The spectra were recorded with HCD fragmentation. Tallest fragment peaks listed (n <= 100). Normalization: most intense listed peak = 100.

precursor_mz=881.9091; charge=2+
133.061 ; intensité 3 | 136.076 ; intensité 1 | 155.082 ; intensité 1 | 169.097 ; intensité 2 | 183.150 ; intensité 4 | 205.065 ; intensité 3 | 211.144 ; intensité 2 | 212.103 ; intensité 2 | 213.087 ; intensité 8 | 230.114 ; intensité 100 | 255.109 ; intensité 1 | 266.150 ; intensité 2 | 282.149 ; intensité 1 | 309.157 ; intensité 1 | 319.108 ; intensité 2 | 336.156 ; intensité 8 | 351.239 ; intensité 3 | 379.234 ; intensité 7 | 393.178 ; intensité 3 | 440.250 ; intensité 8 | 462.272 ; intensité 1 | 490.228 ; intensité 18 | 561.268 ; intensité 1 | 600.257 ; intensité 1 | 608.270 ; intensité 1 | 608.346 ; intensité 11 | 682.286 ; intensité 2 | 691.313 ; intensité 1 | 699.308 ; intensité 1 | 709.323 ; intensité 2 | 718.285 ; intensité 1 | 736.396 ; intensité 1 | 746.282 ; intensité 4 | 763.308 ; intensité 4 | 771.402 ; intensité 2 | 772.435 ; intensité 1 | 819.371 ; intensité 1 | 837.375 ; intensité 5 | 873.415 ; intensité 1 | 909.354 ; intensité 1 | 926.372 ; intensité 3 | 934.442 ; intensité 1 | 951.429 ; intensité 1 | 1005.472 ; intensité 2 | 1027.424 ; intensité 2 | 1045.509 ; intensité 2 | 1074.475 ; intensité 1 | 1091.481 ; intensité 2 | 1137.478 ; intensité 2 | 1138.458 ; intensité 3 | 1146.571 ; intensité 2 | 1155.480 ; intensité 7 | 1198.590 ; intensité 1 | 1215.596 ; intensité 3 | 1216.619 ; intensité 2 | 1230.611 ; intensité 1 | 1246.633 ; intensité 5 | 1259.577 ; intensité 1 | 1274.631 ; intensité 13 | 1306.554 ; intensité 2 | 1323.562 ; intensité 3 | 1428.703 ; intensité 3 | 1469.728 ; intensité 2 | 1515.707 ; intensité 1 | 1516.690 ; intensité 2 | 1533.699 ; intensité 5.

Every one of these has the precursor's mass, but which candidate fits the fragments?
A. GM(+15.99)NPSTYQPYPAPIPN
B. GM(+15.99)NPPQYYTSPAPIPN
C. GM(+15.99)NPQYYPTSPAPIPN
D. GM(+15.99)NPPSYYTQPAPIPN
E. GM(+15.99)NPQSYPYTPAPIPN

Candidate D.

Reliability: near certain
Ion assignments:
m/z 133.06: y1
m/z 136.08: imm(Y)
m/z 169.10: internal-PA
m/z 183.15: internal-PI-CO
m/z 205.07: b2
m/z 211.14: internal-PI
m/z 212.10: y2-H2O
m/z 213.09: y2-NH3
m/z 230.11: y2
m/z 255.11: b3-CH4SO
m/z 266.15: internal-PAP
m/z 309.16: internal-NPP
m/z 319.11: b3
m/z 379.23: internal-PAPI
m/z 393.18: internal-YTQ
m/z 440.25: y4
m/z 490.23: internal-YTQP
m/z 608.27: internal-PPSYY
m/z 608.35: y6
m/z 699.31: b7-CH4SO
m/z 709.32: internal-PPSYYT
m/z 736.40: y7
m/z 746.28: b7-NH3
m/z 763.31: b7
m/z 909.35: b8-NH3
m/z 926.37: b8
m/z 1027.42: b9
m/z 1091.48: b10-CH4SO
m/z 1137.48: b10-H2O
m/z 1138.46: b10-NH3
m/z 1155.48: b10
m/z 1259.58: b12-CH4SO
m/z 1306.55: b12-NH3
m/z 1323.56: b12
m/z 1515.71: b14-H2O
m/z 1516.69: b14-NH3
m/z 1533.70: b14